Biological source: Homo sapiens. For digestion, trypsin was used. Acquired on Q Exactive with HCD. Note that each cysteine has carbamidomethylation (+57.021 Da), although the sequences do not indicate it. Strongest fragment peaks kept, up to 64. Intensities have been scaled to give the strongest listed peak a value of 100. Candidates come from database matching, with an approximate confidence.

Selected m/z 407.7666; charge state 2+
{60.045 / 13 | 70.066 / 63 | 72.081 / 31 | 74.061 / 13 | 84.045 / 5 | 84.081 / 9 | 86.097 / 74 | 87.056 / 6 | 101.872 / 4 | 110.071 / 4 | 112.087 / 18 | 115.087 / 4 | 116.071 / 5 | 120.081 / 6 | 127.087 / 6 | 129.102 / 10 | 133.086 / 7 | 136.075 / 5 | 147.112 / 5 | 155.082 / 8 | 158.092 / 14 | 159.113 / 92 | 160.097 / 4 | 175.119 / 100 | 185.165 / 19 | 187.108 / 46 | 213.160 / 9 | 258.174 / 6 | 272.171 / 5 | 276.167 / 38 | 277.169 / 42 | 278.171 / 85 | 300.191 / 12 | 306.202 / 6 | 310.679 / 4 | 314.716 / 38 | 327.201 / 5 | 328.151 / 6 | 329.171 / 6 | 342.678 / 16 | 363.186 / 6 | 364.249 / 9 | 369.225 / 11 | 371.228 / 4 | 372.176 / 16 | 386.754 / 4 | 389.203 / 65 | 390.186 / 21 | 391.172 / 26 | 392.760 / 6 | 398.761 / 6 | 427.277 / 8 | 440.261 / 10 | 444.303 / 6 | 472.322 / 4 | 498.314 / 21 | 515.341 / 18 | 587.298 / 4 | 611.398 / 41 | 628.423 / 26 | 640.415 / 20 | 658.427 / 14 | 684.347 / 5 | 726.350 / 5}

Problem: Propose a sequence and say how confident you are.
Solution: SVLALRR (confidence 0.98)

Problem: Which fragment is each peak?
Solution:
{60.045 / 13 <a1> | 70.066 / 63 <n/a> | 72.081 / 31 <imm(V)> | 74.061 / 13 <n/a> | 84.045 / 5 <n/a> | 84.081 / 9 <n/a> | 86.097 / 74 <imm(L/I)> | 87.056 / 6 <n/a> | 101.872 / 4 <n/a> | 110.071 / 4 <n/a> | 112.087 / 18 <imm(R-NH3)> | 115.087 / 4 <n/a> | 116.071 / 5 <n/a> | 120.081 / 6 <n/a> | 127.087 / 6 <n/a> | 129.102 / 10 <n/a> | 133.086 / 7 <n/a> | 136.075 / 5 <n/a> | 147.112 / 5 <n/a> | 155.082 / 8 <n/a> | 158.092 / 14 <y1-NH3> | 159.113 / 92 <a2> | 160.097 / 4 <n/a> | 175.119 / 100 <y1> | 185.165 / 19 <internal VL-CO> | 187.108 / 46 <b2> | 213.160 / 9 <internal VL> | 258.174 / 6 <y4(2+)> | 272.171 / 5 <n/a> | 276.167 / 38 <n/a> | 277.169 / 42 <n/a> | 278.171 / 85 <n/a> | 300.191 / 12 <b3> | 306.202 / 6 <y5-NH3(2+)> | 310.679 / 4 <n/a> | 314.716 / 38 <y5(2+)> | 327.201 / 5 <n/a> | 328.151 / 6 <n/a> | 329.171 / 6 <n/a> | 342.678 / 16 <n/a> | 363.186 / 6 <n/a> | 364.249 / 9 <y6(2+)> | 369.225 / 11 <n/a> | 371.228 / 4 <b4> | 372.176 / 16 <n/a> | 386.754 / 4 <n/a> | 389.203 / 65 <n/a> | 390.186 / 21 <n/a> | 391.172 / 26 <n/a> | 392.760 / 6 <n/a> | 398.761 / 6 <precursor-H2O(2+)> | 427.277 / 8 <y3-NH3> | 440.261 / 10 <n/a> | 444.303 / 6 <y3> | 472.322 / 4 <n/a> | 498.314 / 21 <y4-NH3> | 515.341 / 18 <y4> | 587.298 / 4 <n/a> | 611.398 / 41 <y5-NH3> | 628.423 / 26 <y5> | 640.415 / 20 <b6> | 658.427 / 14 <n/a> | 684.347 / 5 <n/a> | 726.350 / 5 <n/a>}

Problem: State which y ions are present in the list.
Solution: y1, y3, y4, y5 and y6.

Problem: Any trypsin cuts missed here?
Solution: 1 skipped, after R6.

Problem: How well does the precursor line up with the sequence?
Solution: The calculated m/z comes out at 407.7665, for an error of +0.2 ppm.

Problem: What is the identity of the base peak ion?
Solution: m/z 175.119 is labelled y1, which refers to the last residue (R), charge 1+.